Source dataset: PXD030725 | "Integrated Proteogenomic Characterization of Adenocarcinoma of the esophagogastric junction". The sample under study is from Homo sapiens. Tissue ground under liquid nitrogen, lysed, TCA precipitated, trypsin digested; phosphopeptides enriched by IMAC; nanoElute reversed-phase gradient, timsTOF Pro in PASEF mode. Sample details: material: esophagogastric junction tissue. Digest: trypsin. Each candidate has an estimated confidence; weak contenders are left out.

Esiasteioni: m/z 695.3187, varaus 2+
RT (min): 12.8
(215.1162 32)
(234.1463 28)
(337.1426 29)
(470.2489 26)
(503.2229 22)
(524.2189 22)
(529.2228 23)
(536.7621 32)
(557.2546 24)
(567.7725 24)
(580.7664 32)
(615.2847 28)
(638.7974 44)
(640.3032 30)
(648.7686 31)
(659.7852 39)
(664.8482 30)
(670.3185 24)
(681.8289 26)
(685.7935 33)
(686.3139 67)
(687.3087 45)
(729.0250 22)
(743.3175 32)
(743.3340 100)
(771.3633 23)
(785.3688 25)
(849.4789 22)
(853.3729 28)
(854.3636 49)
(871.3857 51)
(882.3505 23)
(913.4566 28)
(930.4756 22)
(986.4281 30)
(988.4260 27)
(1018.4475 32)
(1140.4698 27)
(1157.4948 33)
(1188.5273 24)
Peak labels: 234.1463 (y2 +SK) | 743.3340 (y6) | 871.3857 (y7 +Q) | 1018.4475 (y8 +F) | 853.3729 (y7-H2O) | 854.3636 (y7-NH3) | 686.3139 (precursor-H2O 2+)
Match: SGNLFQHQEDSK (prob. 80%)
Neutral mass: 1388.623 Da